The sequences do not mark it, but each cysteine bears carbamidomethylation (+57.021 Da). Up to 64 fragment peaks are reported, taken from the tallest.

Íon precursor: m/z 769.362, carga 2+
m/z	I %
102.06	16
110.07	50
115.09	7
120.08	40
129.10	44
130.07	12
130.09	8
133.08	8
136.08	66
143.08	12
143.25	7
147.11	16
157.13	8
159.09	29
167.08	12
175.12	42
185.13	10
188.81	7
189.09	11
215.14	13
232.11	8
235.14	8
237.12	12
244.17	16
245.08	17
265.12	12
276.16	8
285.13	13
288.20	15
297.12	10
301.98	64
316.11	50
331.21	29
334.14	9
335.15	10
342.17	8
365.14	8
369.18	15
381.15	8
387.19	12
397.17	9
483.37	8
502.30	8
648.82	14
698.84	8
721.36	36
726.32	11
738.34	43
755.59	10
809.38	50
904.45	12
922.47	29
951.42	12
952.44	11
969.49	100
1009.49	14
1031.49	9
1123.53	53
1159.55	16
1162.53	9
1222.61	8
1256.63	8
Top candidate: EDAVNSLAYEAEAR - near certain
PTMs: none
Elemental formula: C64H100N18O26
Monoisotopic mass: 1536.7056 Da
Backbone bonds with an ion: 8 of 13
Observed mass: 1536.709 Da
Interpreted peaks:
Y immonium 136.08
y10 1123.53
b3 316.11
y7 809.38
y6 738.34
y1 175.12
y8 922.47
b2 245.08
a1 102.06
y9 1009.49
y8-H2O 904.45
b4-H2O 397.17
y11 1222.61

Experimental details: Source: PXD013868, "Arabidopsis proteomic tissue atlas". Organism(s): Arabidopsis thaliana. Sample details: strain: Columbia-0; genotype: wild type. Protease for the digest: trypsin. The fragmentation method was HCD, and the measurements were made on Q Exactive HF.